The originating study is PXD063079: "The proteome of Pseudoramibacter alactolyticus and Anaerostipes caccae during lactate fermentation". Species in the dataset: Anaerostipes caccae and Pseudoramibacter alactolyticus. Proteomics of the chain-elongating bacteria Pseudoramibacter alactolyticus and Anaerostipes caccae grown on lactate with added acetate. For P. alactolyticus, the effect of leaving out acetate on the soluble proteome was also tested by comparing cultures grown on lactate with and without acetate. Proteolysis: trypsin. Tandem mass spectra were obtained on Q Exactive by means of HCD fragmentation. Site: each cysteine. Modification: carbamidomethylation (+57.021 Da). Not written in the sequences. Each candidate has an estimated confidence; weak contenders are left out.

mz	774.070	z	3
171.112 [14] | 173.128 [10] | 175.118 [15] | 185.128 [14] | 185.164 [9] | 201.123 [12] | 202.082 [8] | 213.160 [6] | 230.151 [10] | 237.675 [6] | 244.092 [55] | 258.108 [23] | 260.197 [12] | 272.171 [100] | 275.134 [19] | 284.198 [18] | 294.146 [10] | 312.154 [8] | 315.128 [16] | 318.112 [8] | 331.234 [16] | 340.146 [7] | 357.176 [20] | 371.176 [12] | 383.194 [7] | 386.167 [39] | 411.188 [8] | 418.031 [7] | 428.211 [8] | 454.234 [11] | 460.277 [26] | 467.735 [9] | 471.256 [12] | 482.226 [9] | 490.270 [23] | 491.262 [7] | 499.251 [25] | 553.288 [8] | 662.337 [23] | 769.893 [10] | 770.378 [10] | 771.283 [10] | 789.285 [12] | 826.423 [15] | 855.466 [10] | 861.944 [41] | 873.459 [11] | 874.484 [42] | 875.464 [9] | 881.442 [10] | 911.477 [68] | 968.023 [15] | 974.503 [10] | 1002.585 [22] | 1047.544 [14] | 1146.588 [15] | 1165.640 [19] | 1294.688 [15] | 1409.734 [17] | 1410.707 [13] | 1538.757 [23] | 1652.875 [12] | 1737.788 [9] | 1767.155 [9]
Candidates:
#1 AADQIVALEDEYKVLSDEALK: 0.99
Bonds covered: 16 of 20 | From protein: Protein translocase subunit SecA (secA, E6MGH3) | Location: 21-41 | Taxon: Pseudoramibacter alactolyticus | Residues whose order the peaks leave open: A1-D3, V14-L15, L20-K21
Matched peaks: 171.112 int. VA, 173.128 int. LS-CO, 185.128 int. AL, 185.164 int. IV-CO, 201.123 int. LS, 213.160 int. IV, 244.092 int. DQ, 258.108 b3, 260.197 y2, 284.198 int. IVA, 315.128 int. ADQ, 331.234 y3, 357.176 int. DQI, 386.167 b4, 428.211 int. ADQI, 460.277 y4, 471.256 a5, 482.226 b5-NH3, 499.251 b5, 662.337 y6, 826.423 y14++, 861.944 y15++, 873.459 b16++, 874.484 y8, 911.477 b9, 968.023 y17++, 1002.585 y9, 1165.640 y10, 1294.688 y11, 1538.757 y13